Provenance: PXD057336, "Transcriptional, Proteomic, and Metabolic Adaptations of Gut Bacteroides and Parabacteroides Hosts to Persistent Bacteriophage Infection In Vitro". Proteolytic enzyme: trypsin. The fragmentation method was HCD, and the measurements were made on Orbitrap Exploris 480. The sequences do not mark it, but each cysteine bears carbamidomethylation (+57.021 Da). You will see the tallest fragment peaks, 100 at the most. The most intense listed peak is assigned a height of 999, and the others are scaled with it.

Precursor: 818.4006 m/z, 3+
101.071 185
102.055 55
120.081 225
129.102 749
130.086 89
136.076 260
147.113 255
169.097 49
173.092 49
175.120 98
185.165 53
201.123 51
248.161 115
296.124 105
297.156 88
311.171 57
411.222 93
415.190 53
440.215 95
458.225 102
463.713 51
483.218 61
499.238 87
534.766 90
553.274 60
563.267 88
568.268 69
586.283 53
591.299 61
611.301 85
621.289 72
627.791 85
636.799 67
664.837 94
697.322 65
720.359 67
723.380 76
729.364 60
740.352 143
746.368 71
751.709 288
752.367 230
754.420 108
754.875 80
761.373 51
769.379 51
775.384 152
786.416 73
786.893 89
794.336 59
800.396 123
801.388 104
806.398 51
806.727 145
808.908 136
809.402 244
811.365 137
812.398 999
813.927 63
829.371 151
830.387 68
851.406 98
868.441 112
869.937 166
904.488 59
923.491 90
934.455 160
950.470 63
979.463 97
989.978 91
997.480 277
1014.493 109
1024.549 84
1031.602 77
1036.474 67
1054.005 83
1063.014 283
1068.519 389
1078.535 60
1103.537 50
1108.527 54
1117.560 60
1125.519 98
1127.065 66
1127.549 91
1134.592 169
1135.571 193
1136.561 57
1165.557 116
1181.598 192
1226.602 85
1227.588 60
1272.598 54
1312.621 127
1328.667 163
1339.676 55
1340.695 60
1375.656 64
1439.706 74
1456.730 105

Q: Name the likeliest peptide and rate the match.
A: EAKEQENPAQFLAEKEAEYTK - 0.99

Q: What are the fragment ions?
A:
ion	m/z
immonium Q	101.071
a(1)	102.055
immonium F	120.081
y(1)-H2O	129.102
y(1)-NH3	130.086
immonium Y	136.076
y(1)	147.113
internal PA	169.097
a(2)	173.092
y(2)	248.161
y(5)-H2O^2+	297.156
b(3)-H2O	311.171
y(3)	411.222
b(7)^2+	415.190
b(4)-H2O	440.215
b(4)	458.225
b(8)^2+	463.713
b(9)^2+	499.238
y(9)^2+	534.766
b(10)^2+	563.267
b(5)-H2O	568.268
b(5)	586.283
y(10)^2+	591.299
y(5)	611.301
b(11)-H2O^2+	627.791
b(11)^2+	636.799
y(11)^2+	664.837
b(6)-H2O	697.322
y(12)-NH3^2+	720.359
y(6)	740.352
y(19)^3+	751.709
y(20)^3+	775.384
b(7)-H2O	811.365
precursor-H2O^3+	812.398
b(7)	829.371
y(7)-NH3	851.406
y(7)	868.441
y(15)^2+	869.937
y(16)^2+	934.455
b(9)-H2O	979.463
y(17)-NH3^2+	989.978
y(8)	997.480
y(18)-H2O^2+	1054.005
y(18)^2+	1063.014
y(9)	1068.519
b(19)^2+	1103.537
b(10)	1125.519
y(19)^2+	1127.065
y(10)	1181.598
b(11)	1272.598
y(11)	1328.667
b(13)-NH3	1439.706
b(13)	1456.730